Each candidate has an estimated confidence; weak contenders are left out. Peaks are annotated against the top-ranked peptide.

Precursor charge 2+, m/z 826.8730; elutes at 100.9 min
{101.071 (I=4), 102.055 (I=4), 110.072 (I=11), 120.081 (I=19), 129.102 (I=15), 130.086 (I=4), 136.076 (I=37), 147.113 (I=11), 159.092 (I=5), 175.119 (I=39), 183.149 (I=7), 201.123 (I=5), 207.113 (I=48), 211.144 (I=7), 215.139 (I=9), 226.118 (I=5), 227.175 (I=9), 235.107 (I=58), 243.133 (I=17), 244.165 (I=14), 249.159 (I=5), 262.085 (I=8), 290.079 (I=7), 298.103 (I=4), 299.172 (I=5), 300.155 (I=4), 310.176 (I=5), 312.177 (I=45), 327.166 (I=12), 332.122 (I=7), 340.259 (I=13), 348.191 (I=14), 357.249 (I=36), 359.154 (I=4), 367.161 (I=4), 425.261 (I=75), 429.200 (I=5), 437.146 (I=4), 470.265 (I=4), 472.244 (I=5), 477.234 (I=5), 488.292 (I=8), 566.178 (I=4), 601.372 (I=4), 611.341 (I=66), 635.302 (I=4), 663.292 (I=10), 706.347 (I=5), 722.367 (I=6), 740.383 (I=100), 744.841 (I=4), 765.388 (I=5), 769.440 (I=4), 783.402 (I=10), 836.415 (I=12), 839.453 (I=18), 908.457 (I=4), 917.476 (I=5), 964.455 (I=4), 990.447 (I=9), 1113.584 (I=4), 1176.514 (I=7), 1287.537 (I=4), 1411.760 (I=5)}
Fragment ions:
102.055 Imm-E
110.072 Imm-H
136.076 Imm-Y
159.092 Imm-W
175.119 y1
207.113 a2
215.139 int. LE-CO
235.107 b2
243.133 int. LE
300.155 int. LEG
312.177 y2
348.191 b3
425.261 y3
429.200 int. LEGE
477.234 b4
611.341 y4
635.302 a6
663.292 b6
722.367 y5-H2O
740.383 y5
839.453 y6
990.447 y7
1176.514 y9
1287.537 y10-H2O
Best candidate: AYLEGEC[Trioxidation]VEWLHR
Probability: 90%
Modified residues: trioxidation on C7
Chemical formula: C72H105N19O24S
Explained intensity: 67%
Backbone bonds with an ion: 10 of 12
Residues whose order the peaks leave open: A1-Y2, G5-E6

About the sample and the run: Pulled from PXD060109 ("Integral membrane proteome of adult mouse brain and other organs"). Taxon: Mus musculus. Sample conditions: genotype: wild type; material: intestine; extract: integral membrane fraction (carbonate-extracted); time: adult. Peptides were produced with trypsin as the protease.